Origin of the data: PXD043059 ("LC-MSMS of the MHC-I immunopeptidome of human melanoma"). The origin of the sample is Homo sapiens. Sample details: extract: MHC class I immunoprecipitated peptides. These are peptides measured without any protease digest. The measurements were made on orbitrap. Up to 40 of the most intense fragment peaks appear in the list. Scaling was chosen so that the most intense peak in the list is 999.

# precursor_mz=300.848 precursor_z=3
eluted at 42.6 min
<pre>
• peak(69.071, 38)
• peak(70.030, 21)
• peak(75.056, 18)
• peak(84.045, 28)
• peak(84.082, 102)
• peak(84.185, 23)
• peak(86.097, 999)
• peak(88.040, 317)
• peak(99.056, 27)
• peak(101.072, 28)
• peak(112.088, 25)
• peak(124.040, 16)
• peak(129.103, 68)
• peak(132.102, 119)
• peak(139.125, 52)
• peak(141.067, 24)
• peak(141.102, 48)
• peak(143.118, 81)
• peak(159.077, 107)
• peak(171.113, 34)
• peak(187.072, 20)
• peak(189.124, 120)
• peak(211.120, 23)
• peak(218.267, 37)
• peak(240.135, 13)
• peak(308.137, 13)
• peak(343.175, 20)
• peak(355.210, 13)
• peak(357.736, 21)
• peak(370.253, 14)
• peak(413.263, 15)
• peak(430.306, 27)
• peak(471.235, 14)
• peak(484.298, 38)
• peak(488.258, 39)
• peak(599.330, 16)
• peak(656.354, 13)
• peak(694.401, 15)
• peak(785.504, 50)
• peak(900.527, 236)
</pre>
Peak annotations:
132.102,y1
189.124,y2
430.306,y4
357.736,y6²⁺
785.504,y7
187.072,b2
343.175,b3
471.235,b4
599.330,b5
171.113,y2-H2O
694.401,b6-H2O
88.040,a1
159.077,a2
900.527,precursor
413.263,int. RQK
84.045,imm Q-NH3
84.082,imm K-NH3
86.097,imm L/I
101.072,imm Q
112.088,imm R-NH3
Hits:
1. DARQKIGL (very strong)
PTMs: none | Molecular formula: C38H69N13O12 | Calculated monoisotopic mass: 899.5189 Da | Explained intensity: 79% | Cleavages seen: 7 of 7 | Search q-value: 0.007 | Protein match: Polymerase delta-interacting protein 3 (POLDIP3, Q9BY77) | Taxon: Homo sapiens | Measured neutral mass: 899.522 Da | Order not fixed by the main ion series: none